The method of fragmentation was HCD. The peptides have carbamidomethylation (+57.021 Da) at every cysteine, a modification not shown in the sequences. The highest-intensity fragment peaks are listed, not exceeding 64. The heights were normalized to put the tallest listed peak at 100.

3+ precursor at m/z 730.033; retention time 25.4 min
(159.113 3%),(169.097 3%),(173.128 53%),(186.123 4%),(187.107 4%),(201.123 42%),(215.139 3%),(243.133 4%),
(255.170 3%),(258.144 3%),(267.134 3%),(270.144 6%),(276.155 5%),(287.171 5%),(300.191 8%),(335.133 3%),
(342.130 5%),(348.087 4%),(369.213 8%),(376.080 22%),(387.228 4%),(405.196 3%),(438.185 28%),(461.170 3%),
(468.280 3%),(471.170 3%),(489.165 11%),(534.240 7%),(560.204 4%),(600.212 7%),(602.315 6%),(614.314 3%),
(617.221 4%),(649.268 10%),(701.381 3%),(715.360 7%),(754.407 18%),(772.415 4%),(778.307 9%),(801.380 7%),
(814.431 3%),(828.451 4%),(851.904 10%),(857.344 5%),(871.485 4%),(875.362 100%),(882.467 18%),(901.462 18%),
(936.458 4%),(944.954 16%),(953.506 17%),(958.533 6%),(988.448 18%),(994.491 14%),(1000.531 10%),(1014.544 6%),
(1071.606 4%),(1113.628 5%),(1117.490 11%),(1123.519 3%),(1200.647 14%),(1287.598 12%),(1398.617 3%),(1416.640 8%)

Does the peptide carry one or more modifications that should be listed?
Yes, it bears carbamylation on the N-terminus.

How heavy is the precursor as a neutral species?
The m/z less the proton mass (1.00728), all multiplied by 3, is 2187.077 Da.

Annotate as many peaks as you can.
258.14 -> b2; 276.16 -> y2; 300.19 -> int LVS; 342.13 -> int PED; 405.20 -> y3; 438.19 -> y7²⁺; 471.17 -> int PEDE; 534.24 -> y4; 600.21 -> int PEDEE; 649.27 -> y5; 778.31 -> y6; 857.34 -> y7-H2O; 875.36 -> y7; 988.45 -> y8; 1071.61 -> b10; 1117.49 -> y9; 1200.65 -> b11; 1287.60 -> y11; 1398.62 -> y12-H2O; 1416.64 -> y12

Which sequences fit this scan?
1) [Carbamyl]-TLVSVTKEGLELPEDEEEK [almost certain]